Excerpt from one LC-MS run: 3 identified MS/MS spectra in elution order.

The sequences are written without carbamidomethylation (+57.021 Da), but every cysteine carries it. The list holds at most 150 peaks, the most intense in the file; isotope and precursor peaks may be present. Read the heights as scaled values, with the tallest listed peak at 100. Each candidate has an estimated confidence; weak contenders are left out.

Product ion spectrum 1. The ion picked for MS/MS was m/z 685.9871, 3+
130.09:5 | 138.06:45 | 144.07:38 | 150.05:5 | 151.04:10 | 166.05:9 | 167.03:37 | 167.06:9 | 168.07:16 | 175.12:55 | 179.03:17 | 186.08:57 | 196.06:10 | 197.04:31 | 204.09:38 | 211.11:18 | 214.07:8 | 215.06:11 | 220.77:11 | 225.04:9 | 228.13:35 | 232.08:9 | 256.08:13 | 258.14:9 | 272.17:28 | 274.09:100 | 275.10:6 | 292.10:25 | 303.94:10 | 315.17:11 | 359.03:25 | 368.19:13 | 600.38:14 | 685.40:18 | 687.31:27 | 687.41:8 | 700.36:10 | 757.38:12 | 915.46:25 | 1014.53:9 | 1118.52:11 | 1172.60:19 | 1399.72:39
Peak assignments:
138.06,HexNAc fragment oxonium
144.07,HexNAc fragment oxonium
168.07,HexNAc-2H2O oxonium
175.12,y1
186.08,HexNAc-H2O oxonium
204.09,HexNAc oxonium
211.11,b2-17
228.13,b2
258.14,int SAV
272.17,y2
274.09,NeuAc-H2O oxonium
275.10,NeuAc-H2O oxonium+i
292.10,NeuAc oxonium
315.17,b3
368.19,b4-18
700.36,b8
757.38,y7
915.46,y9
1014.53,y10
1172.60,y12
1399.72,Y0
Candidates:
1. VQSAVGTGPTTEPR with O-linked sugar of composition HexNAc1Hex1NeuAc1 (+656.228 Da); the site is not settled, 0.90

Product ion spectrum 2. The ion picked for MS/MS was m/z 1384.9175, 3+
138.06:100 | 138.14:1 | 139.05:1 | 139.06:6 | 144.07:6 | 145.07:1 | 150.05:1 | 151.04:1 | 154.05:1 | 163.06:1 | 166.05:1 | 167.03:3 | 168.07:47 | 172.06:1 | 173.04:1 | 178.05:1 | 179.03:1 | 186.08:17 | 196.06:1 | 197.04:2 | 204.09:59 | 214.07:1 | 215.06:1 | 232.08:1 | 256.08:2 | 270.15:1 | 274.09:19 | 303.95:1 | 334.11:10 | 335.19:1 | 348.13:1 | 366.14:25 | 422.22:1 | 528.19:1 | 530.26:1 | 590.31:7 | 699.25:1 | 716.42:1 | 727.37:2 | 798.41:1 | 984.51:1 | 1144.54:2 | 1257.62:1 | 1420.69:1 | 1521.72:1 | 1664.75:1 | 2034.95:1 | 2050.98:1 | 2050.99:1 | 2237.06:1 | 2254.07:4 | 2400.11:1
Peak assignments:
138.06,HexNAc fragment oxonium
139.06,HexNAc fragment oxonium+i
144.07,HexNAc fragment oxonium
145.07,HexNAc fragment oxonium+i
168.07,HexNAc-2H2O oxonium
186.08,HexNAc-H2O oxonium
204.09,HexNAc oxonium
366.14,HexHexNAc oxonium
528.19,Hex2HexNAc oxonium
590.31,y6
727.37,y7
798.41,y8
1144.54,y11
1257.62,y12
2050.99,Y0
2254.07,Y1
Candidates:
1. SSLNQTYICSVAHPASSTK carrying about 2102 Da of N-glycan of unsettled composition, 0.90

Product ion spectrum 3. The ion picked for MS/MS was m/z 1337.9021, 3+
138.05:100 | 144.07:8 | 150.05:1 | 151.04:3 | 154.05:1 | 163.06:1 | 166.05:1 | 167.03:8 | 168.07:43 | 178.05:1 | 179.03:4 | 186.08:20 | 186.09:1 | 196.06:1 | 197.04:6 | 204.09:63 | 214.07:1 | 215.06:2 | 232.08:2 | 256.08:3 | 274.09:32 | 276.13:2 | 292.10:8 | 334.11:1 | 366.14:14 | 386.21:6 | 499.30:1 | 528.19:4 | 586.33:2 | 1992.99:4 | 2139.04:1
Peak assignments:
138.05,HexNAc fragment oxonium
144.07,HexNAc fragment oxonium
168.07,HexNAc-2H2O oxonium
186.08,HexNAc-H2O oxonium
186.09,int AN
204.09,HexNAc oxonium
274.09,NeuAc-H2O oxonium
276.13,b3
292.10,NeuAc oxonium
366.14,HexHexNAc oxonium
386.21,y3
499.30,y4
528.19,Hex2HexNAc oxonium
586.33,y5
1992.99,Y1
2139.04,Y1+Fuc
Candidates:
1. GAFFPLAEAN(+2221.79)WSLPNR, 0.90
Error: +0.5 ppm
Explained intensity: 89%
Protein match: Phospholipid transfer protein (PLTP, F7CR03)

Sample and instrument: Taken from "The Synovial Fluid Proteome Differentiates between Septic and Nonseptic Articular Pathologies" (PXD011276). Taxon: Equus caballus. Experimental condition: material: synovial fluid; health: osteochondrosis; extract: ProteoMiner low-abundance protein enrichment, on-bead tryptic digest. The digest was prepared with trypsin. Instrument = Q Exactive.